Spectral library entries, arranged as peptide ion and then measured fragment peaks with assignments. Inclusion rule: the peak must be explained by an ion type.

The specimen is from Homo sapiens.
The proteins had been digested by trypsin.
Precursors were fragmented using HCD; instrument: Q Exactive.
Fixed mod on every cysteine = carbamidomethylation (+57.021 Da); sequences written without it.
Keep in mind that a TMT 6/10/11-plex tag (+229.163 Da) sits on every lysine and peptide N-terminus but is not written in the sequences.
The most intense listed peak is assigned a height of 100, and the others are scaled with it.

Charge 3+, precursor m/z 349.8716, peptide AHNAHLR
301.207[100] "b1" / 230.170[95] "whole tag" / 175.119[82] "y1" / 438.266[65] "b2" / 288.203[57] "y2"
273.212[43] "a1" / 425.261[42] "y3" / 219.637[39] "b2²⁺" / 276.658[19] "b3²⁺" / 213.135[16] "y3²⁺"
496.299[14] "y4" / 552.307[13] "b3" / 610.341[12] "y5" / 410.272[11] "a2" / 251.150[11] "int(HL)"
408.236[11] "y3-NH3" / 158.093[9] "y1-NH3" / 157.109[8] "y1-H2O" / 209.103[7] "int(AH)"
Match confidence: almost certain, 99%